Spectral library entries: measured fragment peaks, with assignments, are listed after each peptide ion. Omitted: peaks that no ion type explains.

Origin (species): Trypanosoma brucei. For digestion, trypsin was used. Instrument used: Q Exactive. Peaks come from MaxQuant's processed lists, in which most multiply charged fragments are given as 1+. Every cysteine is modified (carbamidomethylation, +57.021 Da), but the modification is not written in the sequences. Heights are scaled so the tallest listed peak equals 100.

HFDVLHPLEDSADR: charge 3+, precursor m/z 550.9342
[
#1 (102.055,12) "immonium E"
#2 (110.072,100) "immonium H"
#3 (120.081,73) "immonium F"
#4 (175.119,53) "y1"
#5 (183.149,24) "internal-PL-CO"
#6 (185.165,17) "internal-VL-CO"
#7 (211.144,11) "internal-PL"
#8 (213.160,16) "internal-VL"
#9 (448.218,15) "y4"
#10 (480.257,10) "b8^2+"
#11 (499.225,12) "b4"
#12 (563.246,12) "y5"
#13 (612.314,31) "b5"
#14 (692.283,28) "y6"
#15 (749.371,17) "b6"
#16 (805.371,24) "y7"
#17 (902.422,74) "y8"
#18 (1650.783,16) "precursor"
]
ID confidence: secure, 99%

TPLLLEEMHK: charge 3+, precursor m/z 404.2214
[
#1 (102.056,76) "immonium E"
#2 (110.072,67) "immonium H"
#3 (129.103,93) "y1-H2O"
#4 (130.087,49) "y1-NH3"
#5 (147.113,93) "y1"
#6 (284.172,45) "y2"
#7 (312.193,34) "b3"
#8 (324.229,48) "internal-PLL"
#9 (407.266,100) "b4-H2O"
#10 (520.351,86) "b5-H2O"
#11 (544.256,31) "y4"
#12 (655.286,38) "y5-H2O"
#13 (673.298,54) "y5"
#14 (786.383,76) "y6"
#15 (899.468,58) "y7"
#16 (1109.604,58) "y9"
]
ID confidence: secure, 99%

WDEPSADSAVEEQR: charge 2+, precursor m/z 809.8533
[
#1 (101.071,6) "immonium Q"
#2 (159.092,22) "immonium W"
#3 (175.119,5) "y1"
#4 (185.092,4) "internal-PS"
#5 (302.114,25) "b2"
#6 (303.178,9) "y2"
#7 (371.157,8) "internal-PSAD"
#8 (431.157,11) "b3"
#9 (432.220,5) "y3"
#10 (561.264,14) "y4"
#11 (660.332,16) "y5"
#12 (731.369,11) "y6"
#13 (818.401,29) "y7"
#14 (933.428,24) "y8"
#15 (1004.464,15) "y9"
#16 (1091.497,19) "y10"
#17 (1170.541,4) "y11-H2O"
#18 (1188.550,100) "y11"
#19 (1317.594,3) "y12"
#20 (1432.620,3) "y13"
]
ID confidence: secure, 99%

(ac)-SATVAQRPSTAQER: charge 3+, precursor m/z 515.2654
[
#1 (102.055,2) "a1"
#2 (173.092,2) "a2"
#3 (175.119,7) "y1"
#4 (183.077,9) "b2-H2O"
#5 (201.087,2) "b2"
#6 (284.124,18) "b3-H2O"
#7 (302.135,5) "b3"
#8 (356.204,3) "internal-AQR"
#9 (383.194,6) "b4-H2O"
#10 (788.390,14) "y7"
#11 (927.470,3) "y8-NH3"
#12 (944.491,4) "y8"
#13 (1055.527,2) "y9-NH3"
#14 (1072.551,15) "y9"
#15 (1126.568,3) "y10-NH3"
#16 (1143.588,100) "y10"
#17 (1225.636,2) "y11-NH3"
#18 (1242.656,53) "y11"
#19 (1325.690,2) "y12-H2O"
#20 (1343.704,27) "y12"
#21 (1396.730,8) "y13-H2O"
#22 (1414.739,7) "y13"
]
ID confidence: secure, 99%

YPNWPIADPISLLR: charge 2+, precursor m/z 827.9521
[
#1 (136.076,20) "immonium Y"
#2 (159.092,7) "immonium W"
#3 (175.119,13) "y1"
#4 (183.150,4) "internal-PI-CO"
#5 (211.143,3) "internal-PI"
#6 (212.104,20) "internal-PN"
#7 (233.128,4) "a2"
#8 (261.123,7) "b2"
#9 (375.167,16) "b3"
#10 (398.183,9) "internal-PNW"
#11 (533.248,22) "a4"
#12 (561.246,5) "b4"
#13 (698.456,62) "y6"
#14 (813.475,3) "y7"
#15 (884.516,5) "y8"
#16 (997.594,3) "y9"
#17 (1094.660,100) "y10"
#18 (1394.767,3) "y12"
]
ID confidence: secure, 99%